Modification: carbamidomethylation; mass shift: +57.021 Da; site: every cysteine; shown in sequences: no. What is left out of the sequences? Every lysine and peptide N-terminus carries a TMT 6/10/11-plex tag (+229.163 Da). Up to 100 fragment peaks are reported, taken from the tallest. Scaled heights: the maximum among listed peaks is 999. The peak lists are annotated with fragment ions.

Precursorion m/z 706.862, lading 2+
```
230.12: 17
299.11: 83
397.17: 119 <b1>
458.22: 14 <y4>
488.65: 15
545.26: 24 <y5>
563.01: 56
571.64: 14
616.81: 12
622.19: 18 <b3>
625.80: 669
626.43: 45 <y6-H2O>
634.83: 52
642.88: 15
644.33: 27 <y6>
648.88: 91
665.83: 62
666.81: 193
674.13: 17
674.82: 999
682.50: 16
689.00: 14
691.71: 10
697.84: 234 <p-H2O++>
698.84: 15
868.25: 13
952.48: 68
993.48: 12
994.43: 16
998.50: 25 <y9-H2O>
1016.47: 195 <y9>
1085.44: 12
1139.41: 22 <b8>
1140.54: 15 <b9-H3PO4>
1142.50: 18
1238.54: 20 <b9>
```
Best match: S(ph)PQM(ox)VSAIVR
How sure: very high
PTMs: phosphorylation on S1 and oxidation on M4
Molecular formula: C54[13C]4H103N15[15N]O20PS
Monoisotopic mass: 1411.7097 Da
Matched intensity: 23%

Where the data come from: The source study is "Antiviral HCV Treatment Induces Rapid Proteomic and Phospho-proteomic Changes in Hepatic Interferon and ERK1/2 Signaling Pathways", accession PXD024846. The sample material stems from Homo sapiens. The sample: material: liver biopsy; clinical group: chronic hepatitis C virus infection; treatment: before and after direct-acting antiviral therapy mixed in TMT plex. Instrument | Orbitrap Fusion. Fragment m/z values are accurate only to about 0.5.